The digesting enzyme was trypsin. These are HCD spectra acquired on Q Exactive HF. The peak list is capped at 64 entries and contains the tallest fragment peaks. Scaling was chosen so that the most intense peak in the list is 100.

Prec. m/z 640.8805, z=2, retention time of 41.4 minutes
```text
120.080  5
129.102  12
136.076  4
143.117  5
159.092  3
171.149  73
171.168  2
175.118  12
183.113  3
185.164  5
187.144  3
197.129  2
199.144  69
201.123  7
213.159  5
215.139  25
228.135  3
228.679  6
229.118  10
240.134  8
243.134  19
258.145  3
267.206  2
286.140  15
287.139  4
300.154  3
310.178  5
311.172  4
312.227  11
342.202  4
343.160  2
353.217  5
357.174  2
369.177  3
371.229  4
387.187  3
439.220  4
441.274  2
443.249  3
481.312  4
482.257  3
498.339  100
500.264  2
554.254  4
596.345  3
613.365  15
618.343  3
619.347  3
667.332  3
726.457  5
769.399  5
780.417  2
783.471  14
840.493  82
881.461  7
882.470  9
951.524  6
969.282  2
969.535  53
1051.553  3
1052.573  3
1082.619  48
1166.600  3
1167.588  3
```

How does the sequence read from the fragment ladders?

With m/z 640.8805 and charge 2+, the precursor has a neutral mass of 1279.746 Da.

With water plus a proton (19.018) as the starting point, the y ladder from the C-terminus reads:
y1 175.118: +156.100 = R
y? 498.339: +323.221 = a gap (residues unknown)
y? 613.365: +115.026 = D
y? 726.457: +113.092 = L/I
y? 783.471: +57.014 = G
y? 840.493: +57.022 = G
y? 969.535: +129.042 = E
y? 1082.619: +113.084 = L/I
From the final y ion to the full peptide (MH+): 198.13 = tentatively V + V

b ions, from the N-terminus, starting at a proton (1.007):
b2 199.144: +198.137 = tentatively V + V
b3 312.227: +113.083 = L/I
b4 441.274: +129.047 = E

So far the sequence reads <gap 198.137>LEGGLD<gap 323.221>R, with masses in place of the unread parts. Leu and Ile weigh the same, so both are written L.

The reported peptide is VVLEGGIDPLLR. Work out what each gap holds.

VV weighs 198.137, for the gap of 198.137.
PLL weighs 323.221, for the gap of 323.221.
Calculated mass 1279.750 Da; observed 1279.746 Da.

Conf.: 0.99
Annotated peaks: {"171.149": "a2", "175.118": "y1", "185.164": "VL-CO internal", "199.144": "b2", "201.123": "ID-CO internal", "213.159": "VL internal", "215.139": "LE-CO internal", "228.135": "GGI internal", "229.118": "ID internal", "243.134": "LE internal", "286.140": "GID internal", "300.154": "LEG internal", "312.227": "b3", "342.202": "VLE internal", "343.160": "GGID internal", "357.174": "LEGG internal", "441.274": "b4", "481.312": "y4-NH3", "498.339": "y4", "596.345": "y5-NH3", "613.365": "y5", "726.457": "y6", "783.471": "y7", "840.493": "y8", "951.524": "y9-H2O", "969.535": "y9", "1082.619": "y10"}